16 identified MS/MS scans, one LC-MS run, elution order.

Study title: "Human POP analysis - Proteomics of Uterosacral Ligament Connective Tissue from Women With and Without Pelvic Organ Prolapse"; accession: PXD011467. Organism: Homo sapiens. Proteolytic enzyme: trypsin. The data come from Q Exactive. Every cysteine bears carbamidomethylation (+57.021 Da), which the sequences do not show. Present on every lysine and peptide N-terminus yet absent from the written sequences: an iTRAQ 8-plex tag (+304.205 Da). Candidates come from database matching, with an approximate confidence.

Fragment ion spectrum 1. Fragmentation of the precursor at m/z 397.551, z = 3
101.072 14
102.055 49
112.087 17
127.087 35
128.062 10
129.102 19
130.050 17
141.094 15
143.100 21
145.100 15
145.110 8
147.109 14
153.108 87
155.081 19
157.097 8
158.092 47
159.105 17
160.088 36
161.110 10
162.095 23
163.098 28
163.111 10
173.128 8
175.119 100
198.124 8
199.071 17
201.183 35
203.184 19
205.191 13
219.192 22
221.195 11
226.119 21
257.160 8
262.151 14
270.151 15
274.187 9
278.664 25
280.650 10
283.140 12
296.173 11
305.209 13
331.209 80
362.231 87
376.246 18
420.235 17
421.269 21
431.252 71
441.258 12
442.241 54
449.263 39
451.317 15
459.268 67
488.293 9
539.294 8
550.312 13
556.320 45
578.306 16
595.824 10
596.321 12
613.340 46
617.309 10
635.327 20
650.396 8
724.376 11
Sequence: GSEGPQGVR (prob. 99%)
PTMs: only the fixed ones
Matched intensity: 65%
Bonds covered: 8 of 8
Source protein: Collagen alpha-1(I) chain (COL1A1, P02452)
Taxon: Homo sapiens
Measured neutral mass: 1189.631 Da
Peak annotations:
101.072  imm(Q)
102.055  imm(E)
112.087  imm(R-NH3)
127.087  GP-CO internal
129.102  GV-CO internal
155.081  GP internal
157.097  GV internal
158.092  y1-NH3
175.119  y1
198.124  PQ-CO internal
226.119  PQ internal
257.160  y2-NH3
270.151  y5-NH3²⁺
274.187  y2
278.664  y5²⁺
283.140  GPQ internal
331.209  y3
362.231  b1
421.269  a2
431.252  b2-H2O
441.258  y4-H2O
442.241  y4-NH3
449.263  b2
459.268  y4
539.294  y5-NH3
550.312  a3
556.320  y5
578.306  b3
595.824  prec²⁺
596.321  y6-NH3
613.340  y6
635.327  b4
724.376  y7-H2O

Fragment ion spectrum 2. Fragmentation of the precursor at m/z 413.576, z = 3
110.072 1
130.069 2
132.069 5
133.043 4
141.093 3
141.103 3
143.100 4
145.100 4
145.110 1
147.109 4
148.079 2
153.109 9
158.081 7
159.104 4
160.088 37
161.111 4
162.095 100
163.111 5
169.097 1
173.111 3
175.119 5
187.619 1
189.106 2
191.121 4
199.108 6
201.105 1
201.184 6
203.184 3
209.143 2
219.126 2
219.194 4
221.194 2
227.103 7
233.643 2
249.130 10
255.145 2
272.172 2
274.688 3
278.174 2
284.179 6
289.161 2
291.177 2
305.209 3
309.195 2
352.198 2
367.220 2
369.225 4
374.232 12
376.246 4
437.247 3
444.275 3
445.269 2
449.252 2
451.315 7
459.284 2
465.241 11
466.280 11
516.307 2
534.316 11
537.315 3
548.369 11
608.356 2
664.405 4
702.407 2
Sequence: ATGPAAPPPR (prob. 90%)
PTMs: only the fixed ones
Matched intensity: 15%
Bonds covered: 8 of 9
Source protein: Synemin (SYNM, O15061)
Taxon: Homo sapiens
Measured neutral mass: 1237.706 Da
Peak annotations:
175.119  y1
233.643  y4²⁺
255.145  y2-NH3
272.172  y2
352.198  y3-NH3
369.225  y3
376.246  b1
449.252  y4-NH3
459.284  b2-H2O
466.280  y4
516.307  b3-H2O
534.316  b3
537.315  y5
608.356  y6
702.407  b5

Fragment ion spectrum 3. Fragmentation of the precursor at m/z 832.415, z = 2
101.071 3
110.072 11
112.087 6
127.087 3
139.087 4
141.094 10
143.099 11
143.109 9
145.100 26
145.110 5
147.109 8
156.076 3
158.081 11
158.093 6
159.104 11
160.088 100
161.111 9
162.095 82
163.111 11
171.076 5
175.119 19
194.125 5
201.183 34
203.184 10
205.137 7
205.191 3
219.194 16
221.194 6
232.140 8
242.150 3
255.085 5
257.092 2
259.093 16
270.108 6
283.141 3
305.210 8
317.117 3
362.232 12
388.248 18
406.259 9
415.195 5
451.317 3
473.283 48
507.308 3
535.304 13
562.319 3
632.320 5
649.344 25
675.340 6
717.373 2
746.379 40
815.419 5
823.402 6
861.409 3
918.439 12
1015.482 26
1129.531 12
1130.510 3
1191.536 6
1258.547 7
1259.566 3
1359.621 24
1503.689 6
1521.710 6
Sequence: TENPGDASDLQGR (prob. 99%)
PTMs: only the fixed ones
Matched intensity: 35%
Bonds covered: 9 of 12
Source protein: Periplakin (PPL, O60437)
Taxon: Homo sapiens
Measured neutral mass: 1662.815 Da
Peak annotations:
101.071  imm(Q)
112.087  imm(R-NH3)
158.093  y1-NH3
175.119  y1
232.140  y2
270.108  PGD internal
305.210  whole tag
406.259  b1
473.283  y4
507.308  a2
535.304  b2
632.320  b3-NH3
649.344  b3
675.340  y6
746.379  y7
823.402  prec-H2O²⁺
861.409  y8
918.439  b6
1015.482  y10
1129.531  y11
1191.536  b9
1258.547  y12

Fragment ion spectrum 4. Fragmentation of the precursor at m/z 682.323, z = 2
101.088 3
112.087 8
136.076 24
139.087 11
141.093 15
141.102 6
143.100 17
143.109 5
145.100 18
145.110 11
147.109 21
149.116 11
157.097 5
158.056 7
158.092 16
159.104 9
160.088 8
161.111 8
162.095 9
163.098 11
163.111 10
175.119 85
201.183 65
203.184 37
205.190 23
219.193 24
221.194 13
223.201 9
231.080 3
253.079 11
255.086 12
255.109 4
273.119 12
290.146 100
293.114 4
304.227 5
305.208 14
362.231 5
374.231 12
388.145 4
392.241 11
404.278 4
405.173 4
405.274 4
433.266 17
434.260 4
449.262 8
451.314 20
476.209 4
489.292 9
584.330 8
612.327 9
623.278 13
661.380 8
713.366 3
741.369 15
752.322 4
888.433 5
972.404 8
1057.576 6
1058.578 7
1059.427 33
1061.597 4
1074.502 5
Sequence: SGYEFADDR (prob. 99%)
PTMs: only the fixed ones
Matched intensity: 39%
Bonds covered: 8 of 8
Source protein: Nidogen-2 (NID2, Q14112)
Taxon: Homo sapiens
Measured neutral mass: 1362.631 Da
Peak annotations:
112.087  imm(R-NH3)
136.076  imm(Y)
158.092  y1-NH3
175.119  y1
273.119  y2-NH3
290.146  y2
388.145  y3-NH3
392.241  b1
405.173  y3
449.262  b2
476.209  y4
584.330  a3
612.327  b3
623.278  y5
741.369  b4
752.322  y6
888.433  b5
972.404  y8
1074.502  b7

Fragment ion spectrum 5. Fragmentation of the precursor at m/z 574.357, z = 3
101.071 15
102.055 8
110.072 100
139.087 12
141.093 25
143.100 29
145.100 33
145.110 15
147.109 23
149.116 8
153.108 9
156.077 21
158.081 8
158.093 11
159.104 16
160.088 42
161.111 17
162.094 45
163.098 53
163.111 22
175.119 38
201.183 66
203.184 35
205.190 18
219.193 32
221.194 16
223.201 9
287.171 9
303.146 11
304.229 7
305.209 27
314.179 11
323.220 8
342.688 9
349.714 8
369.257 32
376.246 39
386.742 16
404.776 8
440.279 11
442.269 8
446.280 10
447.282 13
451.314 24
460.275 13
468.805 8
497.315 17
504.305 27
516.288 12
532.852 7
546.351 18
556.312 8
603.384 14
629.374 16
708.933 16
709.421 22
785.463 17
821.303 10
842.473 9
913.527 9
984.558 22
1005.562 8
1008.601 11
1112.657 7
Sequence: KAQGVLAAQAR (prob. 99%)
PTMs: only the fixed ones
Matched intensity: 18%
Bonds covered: 7 of 10
Source protein: Laminin subunit beta-2 (LAMB2, P55268)
Taxon: Homo sapiens
Measured neutral mass: 1720.049 Da
Peak annotations:
101.071  imm(Q)
158.093  y1-NH3
175.119  y1
369.257  b1²⁺
404.776  b2²⁺
468.805  b3²⁺
497.315  b4²⁺
516.288  y5
603.384  b6²⁺
629.374  y6
785.463  y8
913.527  y9
984.558  y10

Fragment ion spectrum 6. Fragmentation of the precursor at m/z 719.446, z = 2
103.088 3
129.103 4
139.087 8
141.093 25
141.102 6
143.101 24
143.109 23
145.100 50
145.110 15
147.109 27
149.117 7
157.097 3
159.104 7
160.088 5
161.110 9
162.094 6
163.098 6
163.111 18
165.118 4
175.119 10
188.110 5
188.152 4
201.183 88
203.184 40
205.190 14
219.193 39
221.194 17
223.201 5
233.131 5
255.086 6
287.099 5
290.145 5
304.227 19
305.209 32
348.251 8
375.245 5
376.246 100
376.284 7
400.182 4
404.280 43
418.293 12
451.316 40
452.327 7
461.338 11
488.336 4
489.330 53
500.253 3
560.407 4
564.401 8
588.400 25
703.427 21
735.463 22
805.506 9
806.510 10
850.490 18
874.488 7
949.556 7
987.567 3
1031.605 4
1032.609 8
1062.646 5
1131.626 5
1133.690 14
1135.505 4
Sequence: AIVDGNLK (prob. 99%)
PTMs: only the fixed ones
Matched intensity: 37%
Bonds covered: 6 of 7
Measured neutral mass: 1436.877 Da
Peak annotations:
287.099  DGN internal
305.209  whole tag
348.251  a1
376.246  b1
400.182  DGNL internal
451.316  y1
461.338  a2
489.330  b2
560.407  a3
564.401  y2
588.400  b3
703.427  b4
735.463  y4
850.490  y5
874.488  b6
949.556  y6
987.567  b7
1062.646  y7

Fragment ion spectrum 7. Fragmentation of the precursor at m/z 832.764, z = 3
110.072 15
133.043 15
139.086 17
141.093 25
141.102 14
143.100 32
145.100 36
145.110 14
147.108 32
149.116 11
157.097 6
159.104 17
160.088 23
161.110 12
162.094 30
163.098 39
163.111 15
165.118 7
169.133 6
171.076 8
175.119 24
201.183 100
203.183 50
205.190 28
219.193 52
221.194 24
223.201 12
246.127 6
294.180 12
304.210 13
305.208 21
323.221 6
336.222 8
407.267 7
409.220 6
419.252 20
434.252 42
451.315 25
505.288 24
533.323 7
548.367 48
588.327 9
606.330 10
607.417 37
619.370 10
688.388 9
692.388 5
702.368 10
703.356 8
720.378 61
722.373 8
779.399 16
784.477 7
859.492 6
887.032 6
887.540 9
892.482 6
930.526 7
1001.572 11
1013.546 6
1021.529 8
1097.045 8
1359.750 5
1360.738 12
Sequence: NSLCIENSCIAAHDKR (prob. 90%)
PTMs: only the fixed ones
Matched intensity: 16%
Bonds covered: 10 of 15
Source protein: Transforming growth factor-beta-induced protein ig-h3 (TGFBI, Q15582)
Taxon: Homo sapiens
Measured neutral mass: 2495.270 Da
Peak annotations:
110.072  imm(H)
133.043  imm(C(cam))
175.119  y1
304.210  y2²⁺
419.252  b1
607.417  y2
619.370  b3
779.399  b4
859.492  y4
892.482  b5
930.526  y5
1001.572  y6
1021.529  b6

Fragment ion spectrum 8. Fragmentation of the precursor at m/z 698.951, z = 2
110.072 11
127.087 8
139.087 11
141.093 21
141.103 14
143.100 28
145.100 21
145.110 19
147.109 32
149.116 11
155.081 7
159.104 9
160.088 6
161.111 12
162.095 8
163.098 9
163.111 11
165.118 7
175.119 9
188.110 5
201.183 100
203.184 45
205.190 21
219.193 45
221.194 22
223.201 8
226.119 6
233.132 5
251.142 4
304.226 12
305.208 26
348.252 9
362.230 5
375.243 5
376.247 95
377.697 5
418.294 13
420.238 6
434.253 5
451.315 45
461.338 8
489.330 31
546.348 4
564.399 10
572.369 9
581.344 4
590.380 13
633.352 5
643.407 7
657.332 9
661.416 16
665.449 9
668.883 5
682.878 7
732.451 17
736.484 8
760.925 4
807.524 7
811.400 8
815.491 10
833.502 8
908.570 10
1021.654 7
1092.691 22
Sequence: AITAATLK (prob. 99%)
PTMs: only the fixed ones
Matched intensity: 32%
Bonds covered: 7 of 7
Source protein: Spectrin beta chain, erythrocytic (SPTB, P11277)
Taxon: Homo sapiens
Measured neutral mass: 1395.887 Da
Peak annotations:
348.252  a1
376.247  b1
451.315  y1
461.338  a2
489.330  b2
564.399  y2
572.369  b3-H2O
590.380  b3
643.407  b4-H2O
661.416  b4
665.449  y3
732.451  b5
736.484  y4
807.524  y5
815.491  b6-H2O
833.502  b6
908.570  y6
1021.654  y7

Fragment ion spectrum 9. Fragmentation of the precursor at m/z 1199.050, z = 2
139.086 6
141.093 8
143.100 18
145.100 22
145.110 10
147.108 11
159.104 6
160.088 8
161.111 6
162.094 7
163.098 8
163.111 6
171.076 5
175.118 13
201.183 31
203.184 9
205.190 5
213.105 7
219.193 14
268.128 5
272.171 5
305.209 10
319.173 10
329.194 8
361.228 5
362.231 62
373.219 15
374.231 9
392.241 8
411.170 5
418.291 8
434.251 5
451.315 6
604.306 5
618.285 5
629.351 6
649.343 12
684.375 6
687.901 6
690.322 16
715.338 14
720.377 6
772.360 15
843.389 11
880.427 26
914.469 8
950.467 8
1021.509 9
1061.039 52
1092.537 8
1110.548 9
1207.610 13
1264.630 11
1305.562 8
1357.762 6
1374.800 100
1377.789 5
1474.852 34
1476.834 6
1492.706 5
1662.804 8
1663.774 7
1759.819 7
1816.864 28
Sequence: SQEATEAAPSCVGDMADTPR (prob. 90%)
PTMs: only the fixed ones
Matched intensity: 14%
Bonds covered: 10 of 19
Source protein: Septin-9 (SEPTIN9, Q9UHD8)
Taxon: Homo sapiens
Measured neutral mass: 2396.085 Da
Peak annotations:
175.118  y1
272.171  y2
305.209  whole tag
373.219  y3
392.241  b1
649.343  b3
690.322  y6
720.377  b4
950.467  b6
1021.509  b7
1092.537  b8
1305.562  y12

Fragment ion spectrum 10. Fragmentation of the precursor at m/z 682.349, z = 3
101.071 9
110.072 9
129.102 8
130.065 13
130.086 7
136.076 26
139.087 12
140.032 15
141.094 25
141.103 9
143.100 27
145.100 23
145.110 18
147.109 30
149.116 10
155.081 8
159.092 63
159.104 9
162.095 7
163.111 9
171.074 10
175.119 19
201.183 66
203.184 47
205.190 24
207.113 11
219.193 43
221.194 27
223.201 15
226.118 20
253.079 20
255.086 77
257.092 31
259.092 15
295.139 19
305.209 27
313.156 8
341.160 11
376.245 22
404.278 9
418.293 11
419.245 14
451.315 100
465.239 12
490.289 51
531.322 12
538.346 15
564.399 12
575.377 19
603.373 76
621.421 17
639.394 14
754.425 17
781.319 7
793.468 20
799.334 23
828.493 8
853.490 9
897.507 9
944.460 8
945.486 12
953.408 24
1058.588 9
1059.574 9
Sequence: CSCSPGWIGDGIK (prob. 99%)
PTMs: only the fixed ones
Matched intensity: 23%
Bonds covered: 7 of 12
Source protein: Fibrillin-1 (FBN1, P35555)
Taxon: Homo sapiens
Measured neutral mass: 2044.025 Da
Peak annotations:
159.092  imm(W)
305.209  whole tag
341.160  PGW internal
451.315  y1
465.239  b1
564.399  y2
621.421  y3
781.319  b4-H2O
793.468  y5
799.334  b4
953.408  b6

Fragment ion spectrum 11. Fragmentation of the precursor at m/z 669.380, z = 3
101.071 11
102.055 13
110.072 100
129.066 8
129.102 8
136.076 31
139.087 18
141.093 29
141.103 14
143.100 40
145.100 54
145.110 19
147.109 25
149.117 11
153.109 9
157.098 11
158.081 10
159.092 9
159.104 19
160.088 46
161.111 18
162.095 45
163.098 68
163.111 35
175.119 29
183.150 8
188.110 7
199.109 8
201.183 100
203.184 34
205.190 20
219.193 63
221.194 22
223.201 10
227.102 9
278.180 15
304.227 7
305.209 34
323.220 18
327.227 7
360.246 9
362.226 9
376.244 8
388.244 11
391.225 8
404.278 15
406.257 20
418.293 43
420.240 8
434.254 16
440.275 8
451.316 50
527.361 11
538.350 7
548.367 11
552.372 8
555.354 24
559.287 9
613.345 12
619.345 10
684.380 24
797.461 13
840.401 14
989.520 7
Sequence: LHPEMSNLDLTK (prob. 90%)
PTMs: only the fixed ones
Matched intensity: 23%
Bonds covered: 5 of 11
Source protein: Nucleolar transcription factor 1 (UBTF, P17480)
Taxon: Homo sapiens
Measured neutral mass: 2005.118 Da
Peak annotations:
102.055  imm(E)
110.072  imm(H)
278.180  b2²⁺
305.209  whole tag
391.225  b4²⁺
418.293  b1
451.316  y1
527.361  a2
552.372  y2
555.354  b2
613.345  y8²⁺

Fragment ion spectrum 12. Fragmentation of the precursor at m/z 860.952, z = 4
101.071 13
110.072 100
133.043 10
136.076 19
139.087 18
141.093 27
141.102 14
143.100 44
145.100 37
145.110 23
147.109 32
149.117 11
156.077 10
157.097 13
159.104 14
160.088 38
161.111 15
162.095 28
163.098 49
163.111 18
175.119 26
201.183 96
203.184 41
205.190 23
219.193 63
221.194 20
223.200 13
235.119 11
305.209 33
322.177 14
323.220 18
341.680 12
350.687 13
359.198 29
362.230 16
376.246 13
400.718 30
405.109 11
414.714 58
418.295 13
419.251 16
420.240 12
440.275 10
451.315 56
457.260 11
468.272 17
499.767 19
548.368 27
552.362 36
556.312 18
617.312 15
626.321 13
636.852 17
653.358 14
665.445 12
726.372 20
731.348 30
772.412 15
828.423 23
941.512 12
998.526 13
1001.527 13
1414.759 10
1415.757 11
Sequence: GGHSGQLGPSSVAPSFRPEDELEHLTK (prob. 90%)
PTMs: only the fixed ones
Matched intensity: 32%
Bonds covered: 12 of 26
Source protein: Lipoma-preferred partner (LPP, Q93052)
Taxon: Homo sapiens
Measured neutral mass: 3439.779 Da
Peak annotations:
101.071  imm(Q)
110.072  imm(H)
305.209  whole tag
322.177  b4²⁺
341.680  b5-H2O²⁺
350.687  b5²⁺
362.230  b1
414.714  b6²⁺
419.251  b2
451.315  y1
499.767  b8²⁺
552.362  y2
556.312  b3
626.321  b11-H2O²⁺
665.445  y3
828.423  b6
941.512  b7
998.526  b8
1001.527  y14²⁺

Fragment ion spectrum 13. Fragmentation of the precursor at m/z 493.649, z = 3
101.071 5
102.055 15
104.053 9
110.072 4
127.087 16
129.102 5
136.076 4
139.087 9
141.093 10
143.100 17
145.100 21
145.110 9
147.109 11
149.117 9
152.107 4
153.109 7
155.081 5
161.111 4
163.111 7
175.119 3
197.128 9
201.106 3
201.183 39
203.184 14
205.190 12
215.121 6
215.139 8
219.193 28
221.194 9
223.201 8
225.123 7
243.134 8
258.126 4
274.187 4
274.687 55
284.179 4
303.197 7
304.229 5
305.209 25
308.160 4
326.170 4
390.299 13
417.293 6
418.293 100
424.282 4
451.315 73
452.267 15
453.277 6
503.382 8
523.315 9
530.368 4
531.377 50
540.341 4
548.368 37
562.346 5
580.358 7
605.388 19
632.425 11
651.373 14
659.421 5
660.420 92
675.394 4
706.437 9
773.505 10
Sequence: LLELTGPK (prob. 99%)
PTMs: only the fixed ones
Matched intensity: 61%
Bonds covered: 7 of 7
Source protein: Alpha-1B-glycoprotein (A1BG, P04217)
Taxon: Homo sapiens
Measured neutral mass: 1477.925 Da
Peak annotations:
102.055  imm(E)
127.087  GP-CO internal
155.081  GP internal
197.128  LT-H2O internal
215.139  LT internal
225.123  LE-H2O internal
243.134  LE internal
274.687  y2²⁺
303.197  y3²⁺
305.209  whole tag
390.299  a1
418.293  b1
451.315  y1
503.382  a2
531.377  b2
548.368  y2
605.388  y3
632.425  a3
660.420  b3
706.437  y4
773.505  b4

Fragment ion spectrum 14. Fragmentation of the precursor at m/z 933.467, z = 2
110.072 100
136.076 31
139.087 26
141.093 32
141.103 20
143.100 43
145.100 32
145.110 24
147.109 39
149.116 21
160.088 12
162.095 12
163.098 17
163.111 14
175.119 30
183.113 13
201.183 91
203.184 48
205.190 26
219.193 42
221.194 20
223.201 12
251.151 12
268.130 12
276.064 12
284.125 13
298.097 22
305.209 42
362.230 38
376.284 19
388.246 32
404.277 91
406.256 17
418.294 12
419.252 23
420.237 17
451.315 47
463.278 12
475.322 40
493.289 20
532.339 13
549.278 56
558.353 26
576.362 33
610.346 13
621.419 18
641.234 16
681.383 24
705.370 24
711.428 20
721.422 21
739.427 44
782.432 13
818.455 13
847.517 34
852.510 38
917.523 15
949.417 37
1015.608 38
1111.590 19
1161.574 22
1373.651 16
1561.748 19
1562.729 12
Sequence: TSPDLVPMGDWTSR (prob. 90%)
PTMs: only the fixed ones
Matched intensity: 14%
Bonds covered: 7 of 13
Source protein: AP-2 complex subunit alpha-2 (AP2A2, O94973)
Taxon: Homo sapiens
Measured neutral mass: 1864.919 Da
Peak annotations:
175.119  y1
406.256  b1
493.289  b2
549.278  y4
705.370  b4
818.455  b5
917.523  b6
949.417  y8
1161.574  y10
1373.651  y12
Apparently also in the isolation window: VATYLPAPEGLK [z=2] - y1 451.315, b3 576.362, y3 621.419, b4 739.427, y5 847.517, b5 852.510, y7 1015.608

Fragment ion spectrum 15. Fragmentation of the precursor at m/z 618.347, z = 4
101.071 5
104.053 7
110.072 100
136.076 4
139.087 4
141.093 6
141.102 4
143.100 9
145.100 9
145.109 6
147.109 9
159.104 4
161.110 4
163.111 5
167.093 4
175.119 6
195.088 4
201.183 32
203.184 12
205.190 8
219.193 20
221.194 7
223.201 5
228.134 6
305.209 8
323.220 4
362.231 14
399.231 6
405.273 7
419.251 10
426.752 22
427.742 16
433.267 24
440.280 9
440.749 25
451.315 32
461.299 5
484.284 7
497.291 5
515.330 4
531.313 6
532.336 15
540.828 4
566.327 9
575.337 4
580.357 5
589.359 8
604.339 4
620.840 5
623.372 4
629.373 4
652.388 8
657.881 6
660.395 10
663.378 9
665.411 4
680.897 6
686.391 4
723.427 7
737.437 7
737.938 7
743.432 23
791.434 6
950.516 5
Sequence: GVAGAHGLLCLLSDHVDK (prob. 99%)
PTMs: only the fixed ones
Matched intensity: 37%
Bonds covered: 12 of 17
Source protein: Glyoxylate reductase/hydroxypyruvate reductase (GRHPR, Q9UBQ7)
Taxon: Homo sapiens
Measured neutral mass: 2469.359 Da
Peak annotations:
110.072  imm(H)
228.134  VAG internal
305.209  whole tag
362.231  b1
399.231  b6²⁺
427.742  b7²⁺
451.315  y1
461.299  b2
484.284  b8²⁺
532.336  b3
540.828  b9²⁺
589.359  b4
620.840  b10²⁺
660.395  b5
665.411  y3
Apparently also in the isolation window: NLMQLNLAHNILR [z=3] - y1 175.119, y4 515.330, y5 652.388, b3 663.378, y6 723.427, b4 791.434

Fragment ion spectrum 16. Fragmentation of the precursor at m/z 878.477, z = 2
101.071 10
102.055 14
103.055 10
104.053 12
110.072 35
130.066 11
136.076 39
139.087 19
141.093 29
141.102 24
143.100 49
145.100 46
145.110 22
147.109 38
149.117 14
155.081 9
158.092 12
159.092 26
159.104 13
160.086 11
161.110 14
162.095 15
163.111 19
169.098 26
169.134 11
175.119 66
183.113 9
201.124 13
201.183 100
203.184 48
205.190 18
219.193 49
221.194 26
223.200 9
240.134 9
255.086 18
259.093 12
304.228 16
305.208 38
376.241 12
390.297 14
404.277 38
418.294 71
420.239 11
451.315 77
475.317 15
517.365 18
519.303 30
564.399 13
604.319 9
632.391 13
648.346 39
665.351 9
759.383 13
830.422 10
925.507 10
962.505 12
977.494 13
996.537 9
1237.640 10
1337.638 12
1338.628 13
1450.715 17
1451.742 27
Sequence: VDLITFDTPFAGR (prob. 90%)
PTMs: only the fixed ones
Matched intensity: 17%
Bonds covered: 5 of 12
Source protein: Biotinidase (BTD, P43251)
Taxon: Homo sapiens
Measured neutral mass: 1754.939 Da
Peak annotations:
158.092  y1-NH3
175.119  y1
305.208  whole tag
404.277  b1
519.303  b2
632.391  b3
648.346  y6
1237.640  y11